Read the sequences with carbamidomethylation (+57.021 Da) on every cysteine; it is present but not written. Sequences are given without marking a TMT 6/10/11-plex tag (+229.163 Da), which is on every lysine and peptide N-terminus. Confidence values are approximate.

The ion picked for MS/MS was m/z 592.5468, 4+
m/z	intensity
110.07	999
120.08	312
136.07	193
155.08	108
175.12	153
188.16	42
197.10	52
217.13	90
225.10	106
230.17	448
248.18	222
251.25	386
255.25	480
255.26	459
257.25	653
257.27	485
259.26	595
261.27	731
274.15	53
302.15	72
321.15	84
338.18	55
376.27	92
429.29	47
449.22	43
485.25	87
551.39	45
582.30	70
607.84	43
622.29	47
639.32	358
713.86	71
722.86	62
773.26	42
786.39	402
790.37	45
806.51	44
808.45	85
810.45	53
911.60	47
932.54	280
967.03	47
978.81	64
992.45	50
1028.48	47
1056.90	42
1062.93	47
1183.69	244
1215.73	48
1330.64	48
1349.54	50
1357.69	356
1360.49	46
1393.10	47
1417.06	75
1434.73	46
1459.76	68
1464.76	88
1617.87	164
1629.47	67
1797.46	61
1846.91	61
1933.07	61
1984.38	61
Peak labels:
| m/z | ion |
|---|---|
| 175.12 | y1 |
| 338.18 | y2 |
| 485.25 | y3 |
| 582.30 | y4 |
| 639.32 | y5 |
| 786.39 | y6 |
| 932.54 | b4 |
| 1357.69 | b7 |
| 722.86 | b8++ |
| 321.15 | y2-NH3 |
| 622.29 | y5-NH3 |
| 713.86 | b8-H2O++ |
| 302.15 | internal FGP |
| 449.22 | internal FGPF |
| 110.07 | immonium H |
| 120.08 | immonium F |
| 136.07 | immonium Y |
| 230.17 | tag ion |
Sequences that fit: {"TEKDYFDSHFGPFYR": "99%"}
Formula: C106[13C]8H157N23[15N]2O30
Theoretical neutral mass: 2366.1737 Da
Error: -6.6 ppm
Protein's organism: Mytilus galloprovincialis
Residues the ladder does not order: T1-D4, Y5-D7

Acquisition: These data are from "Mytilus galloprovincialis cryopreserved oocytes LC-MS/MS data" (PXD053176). The material is from Mytilus galloprovincialis. Sample conditions: material: oocytes; multiplexed conditions: seawater control, DMSO 1.5 M, ethylene glycol 1.5 M, each cryoprotectant with flash freezing or monitored slow freezing; fraction: 7. Protease for the digest: trypsin. Spectra were acquired on LTQ Orbitrap Elite.